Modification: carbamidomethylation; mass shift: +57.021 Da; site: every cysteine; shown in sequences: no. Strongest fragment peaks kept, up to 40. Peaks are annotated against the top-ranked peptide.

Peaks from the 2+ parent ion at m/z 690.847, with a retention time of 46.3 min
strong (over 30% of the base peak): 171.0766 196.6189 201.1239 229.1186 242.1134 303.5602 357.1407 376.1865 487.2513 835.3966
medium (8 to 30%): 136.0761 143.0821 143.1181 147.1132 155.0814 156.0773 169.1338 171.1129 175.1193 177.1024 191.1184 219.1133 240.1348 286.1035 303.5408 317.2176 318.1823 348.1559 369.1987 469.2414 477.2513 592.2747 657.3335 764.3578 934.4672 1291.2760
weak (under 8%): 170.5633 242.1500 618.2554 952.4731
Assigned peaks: 229.1186: b2+, 201.1239: a2+, 835.3966: y8+, 376.1865: b3+, 934.4672: y9+, 348.1559: internal EFA, 592.2747: y5+, 477.2513: y4+, 764.3578: y7+, 318.1823: internal FAV, 147.1132: y1+, 317.2176: y3+, 242.1500: internal AVA
Match: VEFAVAATDCVAK, confident, 99%
PTMs: only the fixed ones; Calculated monoisotopic mass: 1379.6755 Da; Precursor neutral mass: 1379.679 Da; Termini: one end was not made by the enzyme; Residues whose order the peaks leave open: V1-E2, A7-T8, V11-A12

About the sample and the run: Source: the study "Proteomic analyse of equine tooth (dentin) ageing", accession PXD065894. The sample analysed here came from Equus caballus. The peptides come from proteins digested with trypsin. Spectra were acquired on Q Exactive HF.